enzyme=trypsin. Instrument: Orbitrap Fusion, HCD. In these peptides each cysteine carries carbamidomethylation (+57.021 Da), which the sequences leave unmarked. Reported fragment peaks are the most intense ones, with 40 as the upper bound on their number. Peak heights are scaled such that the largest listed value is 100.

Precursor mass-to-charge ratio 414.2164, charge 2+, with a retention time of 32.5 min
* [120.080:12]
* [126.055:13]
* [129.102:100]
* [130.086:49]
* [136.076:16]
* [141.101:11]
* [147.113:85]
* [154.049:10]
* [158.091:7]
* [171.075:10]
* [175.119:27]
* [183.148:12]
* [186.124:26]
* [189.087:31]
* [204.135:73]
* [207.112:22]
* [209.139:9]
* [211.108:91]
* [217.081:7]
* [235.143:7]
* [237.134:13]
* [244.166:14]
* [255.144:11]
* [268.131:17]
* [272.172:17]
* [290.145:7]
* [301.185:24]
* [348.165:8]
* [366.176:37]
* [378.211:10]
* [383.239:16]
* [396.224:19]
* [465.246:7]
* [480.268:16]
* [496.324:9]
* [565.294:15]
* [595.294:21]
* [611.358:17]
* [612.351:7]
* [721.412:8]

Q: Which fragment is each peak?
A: 147.113 is y1 +K, 383.239 is y3 +HV, 496.324 is y4 +I, 611.358 is y5 +D, 217.081 is b2 +SE, 129.102 is y1-H2O, 130.086 is y1-NH3, 189.087 is a2, 366.176 is int. DIH, 465.246 is int. DIHV

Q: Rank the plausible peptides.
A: SEDIHVK, probability 85%; or SEIDHVK, probability 5%
More than one sequence is compatible with the scan.

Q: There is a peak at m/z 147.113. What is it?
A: m/z 147.113: y1, the last residue (K), charge 1+.

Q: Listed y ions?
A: y1, y3, y4 and y5.